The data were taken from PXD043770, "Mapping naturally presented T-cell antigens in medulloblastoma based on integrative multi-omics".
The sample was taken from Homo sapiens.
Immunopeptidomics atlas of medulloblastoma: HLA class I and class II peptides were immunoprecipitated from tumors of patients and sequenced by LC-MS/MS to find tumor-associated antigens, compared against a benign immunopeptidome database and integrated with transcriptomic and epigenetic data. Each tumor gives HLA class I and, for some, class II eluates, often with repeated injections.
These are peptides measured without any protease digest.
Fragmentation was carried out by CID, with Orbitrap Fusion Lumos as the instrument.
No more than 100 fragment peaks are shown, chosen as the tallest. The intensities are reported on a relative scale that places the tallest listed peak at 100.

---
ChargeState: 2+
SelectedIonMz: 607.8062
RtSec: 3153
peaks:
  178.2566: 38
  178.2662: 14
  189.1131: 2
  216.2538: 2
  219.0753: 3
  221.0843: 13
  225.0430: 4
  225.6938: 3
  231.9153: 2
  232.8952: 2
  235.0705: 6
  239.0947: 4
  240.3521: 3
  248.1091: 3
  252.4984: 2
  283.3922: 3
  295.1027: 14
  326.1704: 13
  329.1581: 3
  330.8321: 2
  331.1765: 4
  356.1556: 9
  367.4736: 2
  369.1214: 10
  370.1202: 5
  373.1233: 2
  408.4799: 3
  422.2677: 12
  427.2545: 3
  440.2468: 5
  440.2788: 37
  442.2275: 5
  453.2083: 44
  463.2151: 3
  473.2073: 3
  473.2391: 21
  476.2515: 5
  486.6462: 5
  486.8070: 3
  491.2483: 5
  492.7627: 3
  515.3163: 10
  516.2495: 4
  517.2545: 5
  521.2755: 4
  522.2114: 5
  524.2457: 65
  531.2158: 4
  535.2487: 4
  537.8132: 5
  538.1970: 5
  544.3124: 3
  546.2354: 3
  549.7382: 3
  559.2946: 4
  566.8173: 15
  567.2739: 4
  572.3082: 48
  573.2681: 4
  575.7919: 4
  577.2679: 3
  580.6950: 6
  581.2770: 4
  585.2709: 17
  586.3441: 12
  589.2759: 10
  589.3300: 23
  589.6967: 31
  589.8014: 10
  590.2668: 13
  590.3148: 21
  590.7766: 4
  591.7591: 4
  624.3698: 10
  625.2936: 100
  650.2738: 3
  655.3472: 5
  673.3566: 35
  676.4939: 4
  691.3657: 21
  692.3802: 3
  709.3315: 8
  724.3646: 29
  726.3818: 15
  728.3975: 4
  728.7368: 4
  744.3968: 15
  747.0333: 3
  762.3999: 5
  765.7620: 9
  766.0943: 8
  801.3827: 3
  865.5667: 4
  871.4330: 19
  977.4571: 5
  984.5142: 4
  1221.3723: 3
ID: ETIFVTAPHEA
Estimated probability: 0.99
Modified residues: none; Molecular formula: C55H83N13O18; Error: -0.0 ppm; Intensity explained: 45%; Bonds covered: 7 of 10; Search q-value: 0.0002; Protein: Clathrin heavy chain 1 (CLTC, Q00610); Position in protein: 301-311; Taxon: Homo sapiens; Precursor neutral mass: 1213.598 Da; Stretches of unproven order: E1-T2, H9-A11
Fragment assignments: 326.1704: b3-H2O; 356.1556: y3; 453.2083: y4; 473.2391: b4-H2O; 491.2483: b4; 492.7627: y9^2; 524.2457: y5; 572.3082: b5-H2O; 590.3148: b5; 625.2936: y6; 673.3566: b6-H2O; 691.3657: b6; 724.3646: y7; 744.3968: b7-H2O; 762.3999: b7; 871.4330: y8; 984.5142: y9